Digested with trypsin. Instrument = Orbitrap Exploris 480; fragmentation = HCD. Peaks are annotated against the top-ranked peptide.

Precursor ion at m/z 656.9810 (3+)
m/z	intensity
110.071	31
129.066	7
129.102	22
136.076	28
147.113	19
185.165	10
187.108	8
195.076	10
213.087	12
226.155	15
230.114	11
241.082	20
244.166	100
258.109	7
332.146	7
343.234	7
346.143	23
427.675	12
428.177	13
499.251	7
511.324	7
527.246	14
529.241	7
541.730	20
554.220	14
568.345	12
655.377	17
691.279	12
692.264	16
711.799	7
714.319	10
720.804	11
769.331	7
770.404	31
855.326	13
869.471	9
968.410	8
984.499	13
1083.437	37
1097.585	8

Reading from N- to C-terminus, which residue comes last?
The residue is lysine (K).

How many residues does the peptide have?
A total of 19 residues.

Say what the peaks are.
[(110.071, "Imm-H"), (129.066, "GA internal"), (129.102, "y1-H2O+"), (136.076, "Imm-Y"), (147.113, "y1+"), (226.155, "y2-H2O+"), (230.114, "a2+"), (241.082, "b2-NH3+"), (244.166, "y2+"), (258.109, "b2+"), (343.234, "y3+"), (346.143, "b7-H2O++"), (427.675, "b8-H2O++"), (511.324, "y5+"), (529.241, "HYLD internal"), (541.730, "b10-H2O++"), (554.220, "b6-H2O+"), (568.345, "y6+"), (655.377, "y7+"), (691.279, "b7-H2O+"), (692.264, "b7-NH3+"), (720.804, "b14-H2O++"), (769.331, "b15-H2O++"), (770.404, "y8+"), (855.326, "b8-NH3+"), (869.471, "y9+"), (968.410, "b9-NH3+"), (984.499, "y10+"), (1083.437, "b10-NH3+"), (1097.585, "y11+")]

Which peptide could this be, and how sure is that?
QEEGGAHYLDVN[+0.9840]SGPAVPK [confident, 99%]

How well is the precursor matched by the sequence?
m/z (calc) = 656.9814; error = -0.7 ppm.